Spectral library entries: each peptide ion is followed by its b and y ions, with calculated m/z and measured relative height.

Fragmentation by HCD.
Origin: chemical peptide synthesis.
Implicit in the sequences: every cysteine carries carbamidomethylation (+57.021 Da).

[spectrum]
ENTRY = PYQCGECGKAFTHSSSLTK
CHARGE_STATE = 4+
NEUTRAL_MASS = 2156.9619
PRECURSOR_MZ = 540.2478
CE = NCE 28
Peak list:
(147.1128 : 333) y1;(248.1605 : 166) y2;(261.1234 : 624) b2;
(380.2034 : 187) y7++;(389.1819 : 333) b3;(421.8946 : 62) y12+++;
(430.7273 : 83) y8++;(448.2766 : 62) y4;(475.2381 : 229) y13+++;
(512.8835 : 187) b13+++;(518.2523 : 83) y14+++;(535.3086 : 250) y5;
(537.2595 : 270) y15+++;(539.7800 : 500) y10++;(541.8942 : 208) b14+++;
(549.2126 : 83) b4;(570.9048 : 62) b15+++;(576.2341 : 42) b10++;
(590.6030 : 666) y16+++;(599.9155 : 166) b16+++;(603.8275 : 42) y11++;
(606.2341 : 83) b5;(622.3406 : 728) y6;(632.3383 : 270) y12++;
(633.2892 : 958) y17+++;(637.6102 : 83) b17+++;(649.7682 : 42) b11++;
(671.2927 : 146) b18+++;(687.6437 : 999) y18+++;(700.2921 : 104) b12++;
(712.3536 : 354) y13++;(735.2767 : 146) b6;(759.3995 : 104) y7;
(768.8215 : 42) b13++;(776.8749 : 42) y14++;(805.3856 : 291) y15++;
(860.4472 : 83) y8;(885.4009 : 437) y16++;(952.3287 : 42) b8;
(955.9116 : 42) b17++;(1007.5156 : 42) y9

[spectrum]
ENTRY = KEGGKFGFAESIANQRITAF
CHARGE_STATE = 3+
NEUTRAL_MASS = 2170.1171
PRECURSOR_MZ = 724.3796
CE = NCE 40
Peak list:
(166.0863 : 809) y1;(237.1234 : 207) y2;(258.1448 : 86) b2;
(315.1663 : 52) b3;(338.1711 : 17) y3;(372.1878 : 172) b4;
(425.2325 : 17) y7++;(461.7427 : 34) b9++;(500.2827 : 207) b5;
(526.2640 : 34) b10++;(569.7800 : 69) b11++;(607.3562 : 155) y5;
(625.3304 : 17) y11++;(647.3511 : 69) b6;(704.3726 : 86) b7;
(735.4148 : 172) y6;(849.4577 : 517) y7;(851.4410 : 103) b8;
(920.4948 : 999) y8;(922.4781 : 121) b9;(1033.5789 : 207) y9;
(1051.5208 : 52) b10;(1120.6110 : 293) y10;(1138.5527 : 52) b11;
(1249.6536 : 103) y11;(1320.6907 : 69) y12;(1322.6740 : 34) b13

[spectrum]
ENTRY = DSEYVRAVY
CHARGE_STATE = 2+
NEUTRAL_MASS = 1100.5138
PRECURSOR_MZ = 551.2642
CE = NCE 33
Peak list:
(182.0812 : 390) y1;(203.0663 : 210) b2;(281.1496 : 30) y2;
(332.1089 : 140) b3;(375.6745 : 70) b6++;(411.1931 : 10) b7++;
(495.1722 : 40) b4;(508.2878 : 300) y4;(607.3562 : 579) y5;
(750.3417 : 150) b6;(770.4196 : 999) y6;(821.3788 : 300) b7;
(899.4622 : 420) y7;(920.4472 : 240) b8;(986.4942 : 10) y8

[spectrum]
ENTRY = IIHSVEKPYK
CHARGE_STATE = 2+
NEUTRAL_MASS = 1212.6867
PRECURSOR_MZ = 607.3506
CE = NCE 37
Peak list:
(147.1128 : 330) y1;(227.1754 : 50) b2;(310.1761 : 230) y2;
(364.2343 : 450) b3;(407.2289 : 999) y3;(425.7371 : 20) y7++;
(451.2664 : 100) b4;(494.2665 : 759) y8++;(535.3239 : 230) y4;
(550.8086 : 100) y9++;(664.3665 : 130) y5;(679.3774 : 60) b6;
(763.4349 : 220) y6;(850.4669 : 749) y7;(987.5258 : 280) y8;
(1100.6099 : 40) y9